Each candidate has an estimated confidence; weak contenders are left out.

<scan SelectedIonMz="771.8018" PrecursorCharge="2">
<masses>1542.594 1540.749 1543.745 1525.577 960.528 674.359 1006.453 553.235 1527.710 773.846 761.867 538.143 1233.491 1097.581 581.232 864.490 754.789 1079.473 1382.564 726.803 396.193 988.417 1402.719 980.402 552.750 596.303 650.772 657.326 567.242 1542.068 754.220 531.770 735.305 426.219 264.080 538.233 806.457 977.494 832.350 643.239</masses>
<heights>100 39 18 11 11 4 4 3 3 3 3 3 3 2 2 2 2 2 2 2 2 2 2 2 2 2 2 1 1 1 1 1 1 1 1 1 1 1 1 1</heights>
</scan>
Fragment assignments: precursor+ = 1542.594; y5+ = 674.359; b4+ = 538.143; y11+ = 1382.564; y8-NH3+ = 988.417; y5-NH3+ = 657.326; b6+ = 754.220; a2+ = 264.080
Possible identities:
1. C(+57.02)MMDTDDEVRDR	highly likely
Mods: carbamidomethylation on C1
Chemical formula: C57H95N19O25S3
Explained intensity: 46%
Cleavages seen: 4 of 11
Measured neutral mass: 1541.589 Da
Residues the ladder does not order: M2-D4, T5-D6, E8-R12

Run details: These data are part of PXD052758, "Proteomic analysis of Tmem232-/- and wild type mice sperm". The material is from Mus musculus. The sample was digested using trypsin. Tandem mass spectra were obtained on timsTOF Pro. The software merged each recognised isotope cluster into one peak at charge 1.